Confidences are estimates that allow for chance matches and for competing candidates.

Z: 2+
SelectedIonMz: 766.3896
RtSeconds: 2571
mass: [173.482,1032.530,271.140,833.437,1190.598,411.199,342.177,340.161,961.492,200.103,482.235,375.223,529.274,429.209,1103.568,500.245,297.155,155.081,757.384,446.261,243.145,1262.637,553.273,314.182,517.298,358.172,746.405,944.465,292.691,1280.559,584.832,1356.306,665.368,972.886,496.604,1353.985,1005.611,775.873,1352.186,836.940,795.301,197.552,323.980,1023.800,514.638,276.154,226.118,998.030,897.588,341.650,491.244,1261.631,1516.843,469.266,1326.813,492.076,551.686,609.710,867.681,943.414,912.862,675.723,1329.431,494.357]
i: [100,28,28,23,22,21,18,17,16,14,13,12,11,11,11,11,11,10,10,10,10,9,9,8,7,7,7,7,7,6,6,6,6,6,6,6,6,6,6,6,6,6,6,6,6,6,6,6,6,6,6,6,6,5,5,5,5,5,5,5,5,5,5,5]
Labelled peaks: 276.154 [y2 +EK] | 375.223 [y3 +V] | 446.261 [y4 +A] | 517.298 [y5 +A] | 746.405 [y8 +SAA] | 833.437 [y9 +S] | 961.492 [y10 +Q] | 1032.530 [y11 +A] | 1103.568 [y12 +A] | 1190.598 [y13 +S] | 1261.631 [y14 +A] | 200.103 [b3 +AGA] | 271.140 [b4 +A] | 342.177 [b5 +A] | 429.209 [b6 +S] | 500.245 [b7 +A] | 944.465 [y10-NH3] | 411.199 [b6-H2O] | 482.235 [b7-H2O] | 553.273 [b8-H2O] | 243.145 [a4] | 314.182 [a5] | 757.384 [p-H2O^2] | 358.172 [int. SAAQ]
Possible sequences:
  AGAAASAAQSSAAAAVEK (prob. 99%)
Modified residues: none; Molecular formula: C62H106N20O25; Error: +0.6 ppm; Share of listed intensity explained: 47%; Bonds covered: 12 of 17; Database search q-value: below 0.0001; Source protein: SMP-LTD domain-containing protein (CHLRE_01g044600v5, A0A2K3E7M7); Protein's organism: Chlamydomonas reinhardtii; Measured neutral mass: 1530.765 Da

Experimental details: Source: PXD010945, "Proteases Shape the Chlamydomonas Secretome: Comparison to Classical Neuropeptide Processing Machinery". The sample is from Chlamydomonas reinhardtii. Experimental condition: material: soluble secretome of mating gametes; extract: SDS-PAGE gel slice, tryptic digest. Peptides were produced with trypsin as the protease. Instrument: Orbitrap Fusion (fragmentation by HCD).